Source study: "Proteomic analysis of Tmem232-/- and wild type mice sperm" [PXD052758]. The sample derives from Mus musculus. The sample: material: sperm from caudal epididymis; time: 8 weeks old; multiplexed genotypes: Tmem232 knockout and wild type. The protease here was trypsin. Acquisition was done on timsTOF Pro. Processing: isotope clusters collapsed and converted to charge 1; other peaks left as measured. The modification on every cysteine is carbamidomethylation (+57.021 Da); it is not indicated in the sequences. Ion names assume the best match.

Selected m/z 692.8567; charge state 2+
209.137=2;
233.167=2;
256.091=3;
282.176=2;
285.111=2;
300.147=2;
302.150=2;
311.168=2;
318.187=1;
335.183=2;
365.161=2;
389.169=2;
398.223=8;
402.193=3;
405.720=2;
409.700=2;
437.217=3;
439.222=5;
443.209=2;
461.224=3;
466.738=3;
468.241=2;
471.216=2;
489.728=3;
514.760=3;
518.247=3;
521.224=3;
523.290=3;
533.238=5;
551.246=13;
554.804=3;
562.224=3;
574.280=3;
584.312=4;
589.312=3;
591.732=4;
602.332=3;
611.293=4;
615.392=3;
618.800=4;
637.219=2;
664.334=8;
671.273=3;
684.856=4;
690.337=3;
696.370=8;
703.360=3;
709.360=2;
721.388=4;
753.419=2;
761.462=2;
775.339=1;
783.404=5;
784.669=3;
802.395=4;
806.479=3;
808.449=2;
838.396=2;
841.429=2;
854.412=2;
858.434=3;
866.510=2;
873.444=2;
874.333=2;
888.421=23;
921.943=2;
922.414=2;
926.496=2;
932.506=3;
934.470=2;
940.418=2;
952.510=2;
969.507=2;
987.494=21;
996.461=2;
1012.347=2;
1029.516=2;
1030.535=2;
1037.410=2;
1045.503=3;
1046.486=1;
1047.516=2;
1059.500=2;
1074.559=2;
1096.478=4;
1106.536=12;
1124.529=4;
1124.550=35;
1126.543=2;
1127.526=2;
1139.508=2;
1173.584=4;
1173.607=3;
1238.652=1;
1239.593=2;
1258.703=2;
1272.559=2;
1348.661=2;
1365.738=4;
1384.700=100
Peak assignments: -
Rank 1: not identified
Observed mass: 1383.699 Da